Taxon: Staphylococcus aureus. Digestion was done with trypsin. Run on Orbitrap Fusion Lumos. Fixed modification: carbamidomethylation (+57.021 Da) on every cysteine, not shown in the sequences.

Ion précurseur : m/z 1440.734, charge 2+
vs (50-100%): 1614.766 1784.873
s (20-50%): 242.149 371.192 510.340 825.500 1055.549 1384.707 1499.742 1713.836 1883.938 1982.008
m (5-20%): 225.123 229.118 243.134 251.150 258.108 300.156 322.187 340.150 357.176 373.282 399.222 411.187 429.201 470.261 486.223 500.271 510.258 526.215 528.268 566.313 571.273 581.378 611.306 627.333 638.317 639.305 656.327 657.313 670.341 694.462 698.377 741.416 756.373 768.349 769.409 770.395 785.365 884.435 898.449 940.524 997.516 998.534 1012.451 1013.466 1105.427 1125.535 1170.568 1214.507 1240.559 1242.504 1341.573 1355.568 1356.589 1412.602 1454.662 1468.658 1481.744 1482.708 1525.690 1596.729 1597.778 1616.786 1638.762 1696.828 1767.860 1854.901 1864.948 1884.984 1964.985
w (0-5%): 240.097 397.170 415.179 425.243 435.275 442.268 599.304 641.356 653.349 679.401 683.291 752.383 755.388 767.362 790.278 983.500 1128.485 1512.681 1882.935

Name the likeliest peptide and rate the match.
IQEVEGLEVVAVN[Deamidated]DLTDDDMLAHLLK, 0.99

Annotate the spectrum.
b2-NH3: 225.12
internal EV: 229.12
internal QE-H2O: 240.10
b2: 242.15
internal LE: 243.13
internal HL: 251.15
internal QE: 258.11
internal EGL: 300.16
internal LAH: 322.19
internal QEV: 357.18
b3: 371.19
y3: 373.28
internal VEGL: 399.22
internal EVEG: 415.18
internal EGLE: 429.20
internal LAHL: 435.28
a4: 442.27
b4: 470.26
internal QEVE: 486.22
y4: 510.34
y5: 581.38
b5: 599.30
b6-H2O: 638.32
b6-NH3: 639.31
b6: 656.33
y6: 694.46
a7: 741.42
b7-NH3: 752.38
b7: 769.41
y7: 825.50
y16-NH3++: 884.44
b8: 898.45
y8: 940.52
y18-NH3++: 983.50
b9: 997.52
y9: 1055.55
y12: 1384.71
y13-NH3: 1482.71
y13: 1499.74
y14: 1614.77
y15: 1713.84
y16-NH3: 1767.86
y16: 1784.87
y17: 1883.94
y18-H2O: 1964.99

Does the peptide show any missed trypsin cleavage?
None.

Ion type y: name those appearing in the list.
y3, y4, y5, y6, y7, y8, y9, y12, y13, y14, y15, y16 and y17.

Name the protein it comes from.
Glyceraldehyde-3-phosphate dehydrogenase (gapA, P0A038), residues 21 to 46; number of other genes with the same peptide: 6.